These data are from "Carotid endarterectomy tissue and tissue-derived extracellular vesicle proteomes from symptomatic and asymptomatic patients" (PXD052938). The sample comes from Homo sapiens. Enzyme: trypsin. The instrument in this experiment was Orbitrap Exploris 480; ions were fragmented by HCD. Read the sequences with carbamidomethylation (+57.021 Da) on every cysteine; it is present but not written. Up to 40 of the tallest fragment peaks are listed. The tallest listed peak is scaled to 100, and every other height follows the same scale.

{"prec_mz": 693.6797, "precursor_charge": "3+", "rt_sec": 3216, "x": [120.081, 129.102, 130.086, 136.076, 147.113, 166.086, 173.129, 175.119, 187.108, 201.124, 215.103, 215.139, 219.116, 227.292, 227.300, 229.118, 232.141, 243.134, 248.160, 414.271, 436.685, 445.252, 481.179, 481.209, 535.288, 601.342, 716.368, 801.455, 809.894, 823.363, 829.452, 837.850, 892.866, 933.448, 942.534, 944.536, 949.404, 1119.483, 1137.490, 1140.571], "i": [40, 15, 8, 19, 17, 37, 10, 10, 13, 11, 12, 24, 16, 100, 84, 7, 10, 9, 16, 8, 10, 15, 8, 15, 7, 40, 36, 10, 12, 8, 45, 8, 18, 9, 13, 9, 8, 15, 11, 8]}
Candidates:
  M[+15.9949]VSM[+15.9949]PQTTAGTILDGVNVGR (0.90)
PTMs: oxidation on M1 and oxidation on M4; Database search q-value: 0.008; Source protein: Supervillin (SVIL, O95425); Position in protein: 1715-1734; Organism: Homo sapiens
Matched peaks: [(175.12, "y1"), (219.12, "a2"), (232.14, "y2"), (445.25, "y4"), (481.18, "b4"), (601.34, "y6"), (716.37, "y7"), (829.45, "y8"), (942.53, "y9"), (1119.48, "b11-H2O"), (1137.49, "b11")]